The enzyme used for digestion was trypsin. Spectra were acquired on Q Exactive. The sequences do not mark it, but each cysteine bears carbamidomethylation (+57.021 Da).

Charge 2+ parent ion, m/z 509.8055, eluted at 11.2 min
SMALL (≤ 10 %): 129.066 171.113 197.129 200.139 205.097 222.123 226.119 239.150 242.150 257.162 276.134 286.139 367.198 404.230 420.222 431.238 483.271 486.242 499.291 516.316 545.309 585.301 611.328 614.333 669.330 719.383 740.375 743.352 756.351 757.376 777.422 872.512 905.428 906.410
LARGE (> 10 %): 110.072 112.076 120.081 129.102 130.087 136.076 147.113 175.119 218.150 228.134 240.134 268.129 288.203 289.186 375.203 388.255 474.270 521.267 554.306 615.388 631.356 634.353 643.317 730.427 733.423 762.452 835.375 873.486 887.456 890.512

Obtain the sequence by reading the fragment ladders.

The precursor ion at m/z 509.8055 carries charge 2+, so its neutral mass is 1017.596 Da.

y-ion ladder, read starting at the C-terminus, from H2O plus a proton (19.018):
y1 147.113: +128.095 = K
y2 218.150: +71.037 = A
y3 289.186: +71.036 = A
y4 388.255: +99.069 = V
y5 516.316: +128.061 = Q
y6 615.388: +99.072 = V
y7 762.452: +147.064 = F
y8 890.512: +128.060 = Q
The whole peptide (MH+) lies 128.09 above the last y ion, matching K

Take a proton (1.007) as the start and read the b series from the N-terminus:
b2 257.162: +256.155 = maybe K + Q; order not shown
b3 404.230: +147.068 = F
b5 631.356: +227.126 = maybe A + R, or L/I + N, or Q + V; order not shown
b6 730.427: +99.071 = V
b8 872.512: +142.085 = possibly A + A
Subtracting water and the last b ion from MH+: 128.08 = K

Matched to KQFVQVAAK, 1017.597 Da calc.

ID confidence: confident, 99%
Ion assignments:
  147.113 y1
  218.150 y2
  289.186 y3
  388.255 y4
  516.316 y5
  615.388 y6
  762.452 y7
  890.512 y8
  257.162 b2
  404.230 b3
  631.356 b5
  730.427 b6
  872.512 b8
  129.102 y1-H2O
  130.087 y1-NH3
  200.139 y2-H2O
  499.291 y5-NH3
  873.486 y8-NH3
  239.150 b2-H2O
  240.134 b2-NH3
  614.333 b5-NH3
  242.150 int(VAA)
  375.203 int(QFV)
  474.270 int(FVQV)
  120.081 imm F